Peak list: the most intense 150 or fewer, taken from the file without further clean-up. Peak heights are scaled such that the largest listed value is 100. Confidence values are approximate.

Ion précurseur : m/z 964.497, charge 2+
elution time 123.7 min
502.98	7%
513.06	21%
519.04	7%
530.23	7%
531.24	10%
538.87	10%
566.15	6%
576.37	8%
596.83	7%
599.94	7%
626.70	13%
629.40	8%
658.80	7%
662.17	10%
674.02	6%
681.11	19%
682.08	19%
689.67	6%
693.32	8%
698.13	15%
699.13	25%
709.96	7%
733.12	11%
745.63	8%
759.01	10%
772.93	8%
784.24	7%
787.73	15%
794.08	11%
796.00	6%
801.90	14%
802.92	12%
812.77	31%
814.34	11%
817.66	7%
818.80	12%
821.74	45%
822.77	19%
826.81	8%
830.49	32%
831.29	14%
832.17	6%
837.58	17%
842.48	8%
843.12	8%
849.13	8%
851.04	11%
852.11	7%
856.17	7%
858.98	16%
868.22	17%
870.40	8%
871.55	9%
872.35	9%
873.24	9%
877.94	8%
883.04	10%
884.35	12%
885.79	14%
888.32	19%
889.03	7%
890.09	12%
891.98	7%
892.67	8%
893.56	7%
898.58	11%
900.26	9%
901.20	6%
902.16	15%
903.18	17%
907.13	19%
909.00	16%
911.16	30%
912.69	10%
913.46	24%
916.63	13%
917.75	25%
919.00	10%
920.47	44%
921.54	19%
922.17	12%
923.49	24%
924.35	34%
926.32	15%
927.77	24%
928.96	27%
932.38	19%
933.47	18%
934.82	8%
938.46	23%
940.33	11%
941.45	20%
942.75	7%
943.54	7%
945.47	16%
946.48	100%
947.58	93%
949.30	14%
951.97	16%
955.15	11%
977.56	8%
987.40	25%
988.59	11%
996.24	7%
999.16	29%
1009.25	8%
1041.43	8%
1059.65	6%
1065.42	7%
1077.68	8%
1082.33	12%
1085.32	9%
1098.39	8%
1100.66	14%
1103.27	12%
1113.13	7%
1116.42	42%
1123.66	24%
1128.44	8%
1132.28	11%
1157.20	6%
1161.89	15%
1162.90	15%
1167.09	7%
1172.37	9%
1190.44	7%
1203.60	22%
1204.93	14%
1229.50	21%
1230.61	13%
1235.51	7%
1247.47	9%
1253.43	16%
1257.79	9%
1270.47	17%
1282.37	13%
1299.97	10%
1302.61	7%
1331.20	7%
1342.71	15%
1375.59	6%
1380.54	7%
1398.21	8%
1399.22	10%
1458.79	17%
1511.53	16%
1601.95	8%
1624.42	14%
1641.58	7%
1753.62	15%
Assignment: GENVADLIEDTLQILER, 99%
Mods: none | Molecular formula: C82H138N22O31 | Calculated mass: 1926.9898 Da | Intensity explained: 17% | Cleavages seen: 11 of 16 | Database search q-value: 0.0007 | Precursor neutral mass: 1926.979 Da | Order taken from the database: G1-E2, V4-D6, D10-T11, L15-E16
Ion assignments:
* 1116.42 = y9
* 924.35 = b9-NH3
* 987.40 = y8
* 699.13 = b7
* 1229.50 = y10
* 941.45 = b9
* 682.08 = b7-NH3
* 681.11 = b7-H2O
* 1270.47 = b12
* 1511.53 = b14
* 1253.43 = b12-NH3
* 1342.71 = y11
* 1753.62 = b16
* 1230.61 = y10 iso1
* 988.59 = y8 iso1
* 814.34 = y14(2+)
* 871.55 = y15(2+)
* 1380.54 = b13-H2O
* 530.23 = y4
* 784.24 = a8
* 1157.20 = b11

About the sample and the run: Source organism: Pieris rapae rapae. Recorded for this sample: health: wild-caught adult male. Peptides were generated by digestion with trypsin. Peptides were fragmented with CID and the spectra were recorded on Orbitrap Fusion Lumos. Expect fragment mass errors of up to 0.5 m/z.